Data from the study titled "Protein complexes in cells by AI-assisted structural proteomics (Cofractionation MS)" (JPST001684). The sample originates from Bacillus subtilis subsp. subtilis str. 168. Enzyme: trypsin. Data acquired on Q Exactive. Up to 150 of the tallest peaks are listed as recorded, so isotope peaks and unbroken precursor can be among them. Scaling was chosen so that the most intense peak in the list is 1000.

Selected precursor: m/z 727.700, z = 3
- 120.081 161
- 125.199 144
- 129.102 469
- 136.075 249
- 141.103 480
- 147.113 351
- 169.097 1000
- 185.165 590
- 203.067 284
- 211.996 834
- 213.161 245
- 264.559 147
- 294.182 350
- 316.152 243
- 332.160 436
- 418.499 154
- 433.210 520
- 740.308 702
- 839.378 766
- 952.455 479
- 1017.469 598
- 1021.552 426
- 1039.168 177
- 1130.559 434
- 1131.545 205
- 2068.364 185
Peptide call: SDISLDKEELVLVSDDEFK (99%)
Mods: none | Calculated monoisotopic mass: 2180.0736 Da | Share of listed intensity explained: 53% | Bond coverage: 9 of 18 | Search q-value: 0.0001 | Organism: Bacillus subtilis
Fragment matches: 120.081 -> imm F | 129.102 -> y_1-H2O | 147.113 -> y_1 | 185.165 -> int. LV-CO | 203.067 -> b_2 | 213.161 -> int. LV | 294.182 -> y_2 | 316.152 -> b_3 | 740.308 -> y_6 | 839.378 -> y_7 | 952.455 -> y_8 | 1017.469 -> b_9 | 1130.559 -> b_10